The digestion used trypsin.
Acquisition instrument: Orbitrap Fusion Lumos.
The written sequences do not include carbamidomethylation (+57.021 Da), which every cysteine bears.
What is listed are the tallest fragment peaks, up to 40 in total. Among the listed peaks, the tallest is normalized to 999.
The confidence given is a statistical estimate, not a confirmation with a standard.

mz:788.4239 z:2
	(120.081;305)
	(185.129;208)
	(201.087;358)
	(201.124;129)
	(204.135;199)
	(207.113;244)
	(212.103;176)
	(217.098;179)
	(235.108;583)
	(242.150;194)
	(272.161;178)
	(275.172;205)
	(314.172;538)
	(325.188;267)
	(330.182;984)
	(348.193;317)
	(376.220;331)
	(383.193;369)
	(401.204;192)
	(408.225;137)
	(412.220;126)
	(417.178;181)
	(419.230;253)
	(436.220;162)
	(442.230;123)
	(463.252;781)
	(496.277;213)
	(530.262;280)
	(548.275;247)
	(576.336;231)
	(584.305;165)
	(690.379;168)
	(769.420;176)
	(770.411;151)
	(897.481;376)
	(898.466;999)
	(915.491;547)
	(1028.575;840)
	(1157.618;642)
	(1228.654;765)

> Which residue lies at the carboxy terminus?
Lysine (K)

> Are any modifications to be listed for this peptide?
Modifications to report: none.

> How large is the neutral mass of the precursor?
1574.833 Da, from (m/z − 1.00728) × 2.

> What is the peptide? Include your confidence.
FSIAELQPNISTAGK
Conf.: 0.99

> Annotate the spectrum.
204.135 [y2] | 275.172 [y3] | 376.220 [y4] | 463.252 [y5] | 576.336 [y6] | 690.379 [y7] | 915.491 [y9] | 1028.575 [y10] | 1157.618 [y11] | 1228.654 [y12] | 235.108 [b2] | 348.193 [b3] | 419.230 [b4] | 548.275 [b5] | 769.420 [y8-H2O] | 770.411 [y8-NH3] | 897.481 [y9-H2O] | 898.466 [y9-NH3] | 217.098 [b2-H2O] | 330.182 [b3-H2O] | 530.262 [b5-H2O] | 207.113 [a2] | 185.129 [internal IA] | 201.087 [internal AE] | 201.124 [internal SI] | 212.103 [internal PN] | 242.150 [internal LQ] | 272.161 [internal SIA] | 314.172 [internal IAE] | 325.188 [internal PNI] | 401.204 [internal SIAE] | 412.220 [internal PNIS] | 442.230 [internal AELQ] | 584.305 [internal PNISTA] | 120.081 [imm. F]

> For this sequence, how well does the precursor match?
The calculated value is m/z 788.4225, and the resulting error is +1.8 ppm.

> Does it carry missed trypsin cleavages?
No missed cleavages.

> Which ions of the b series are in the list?
b2, b3, b4 and b5.

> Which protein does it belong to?
Hemin-binding protein (PIOMA14_I_1548, A0A0S3UKL2), residues 277 to 291 (not unique: other genes encoding it, 11).